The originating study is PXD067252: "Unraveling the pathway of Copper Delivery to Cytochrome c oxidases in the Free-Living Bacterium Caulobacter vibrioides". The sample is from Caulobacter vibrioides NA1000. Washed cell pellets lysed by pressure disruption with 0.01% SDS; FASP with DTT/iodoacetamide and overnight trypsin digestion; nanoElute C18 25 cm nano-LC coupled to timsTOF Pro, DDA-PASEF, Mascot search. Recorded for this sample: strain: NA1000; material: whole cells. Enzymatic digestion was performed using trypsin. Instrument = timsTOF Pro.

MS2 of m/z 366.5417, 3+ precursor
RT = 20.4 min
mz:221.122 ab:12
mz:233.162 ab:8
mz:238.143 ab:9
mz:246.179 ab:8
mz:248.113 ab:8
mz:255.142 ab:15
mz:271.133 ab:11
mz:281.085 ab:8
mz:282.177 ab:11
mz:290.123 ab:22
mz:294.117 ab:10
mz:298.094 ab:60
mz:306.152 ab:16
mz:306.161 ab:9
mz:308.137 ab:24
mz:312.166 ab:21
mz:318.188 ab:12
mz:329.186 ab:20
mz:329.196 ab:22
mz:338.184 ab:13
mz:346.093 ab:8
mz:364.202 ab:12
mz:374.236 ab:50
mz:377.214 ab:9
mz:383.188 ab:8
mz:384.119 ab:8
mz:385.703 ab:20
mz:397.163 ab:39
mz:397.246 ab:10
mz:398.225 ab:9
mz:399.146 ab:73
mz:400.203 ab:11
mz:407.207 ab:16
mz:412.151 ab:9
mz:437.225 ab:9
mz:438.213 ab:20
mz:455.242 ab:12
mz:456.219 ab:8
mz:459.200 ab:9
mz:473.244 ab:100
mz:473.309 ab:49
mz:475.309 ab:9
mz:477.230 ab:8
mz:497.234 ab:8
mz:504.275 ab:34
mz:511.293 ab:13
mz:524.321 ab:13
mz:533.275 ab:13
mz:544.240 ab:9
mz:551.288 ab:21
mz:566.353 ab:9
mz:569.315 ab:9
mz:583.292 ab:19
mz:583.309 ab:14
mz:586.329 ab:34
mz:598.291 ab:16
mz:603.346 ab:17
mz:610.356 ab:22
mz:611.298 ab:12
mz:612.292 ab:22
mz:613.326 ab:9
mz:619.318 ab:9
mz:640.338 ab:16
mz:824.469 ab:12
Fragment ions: 374.236 = y4, 385.703 = y7++, 473.309 = y5, 610.356 = y6
Likeliest peptide: ILTC(cam)HVVAGK
Confidence: 90%
Alternative assignments: none in contention
Modifications: carbamidomethylation on C4
Protein: Fasciclin domain cell surface protein (CCNA_00419, A0A0H3C6U7)
Observed mass: 1096.603 Da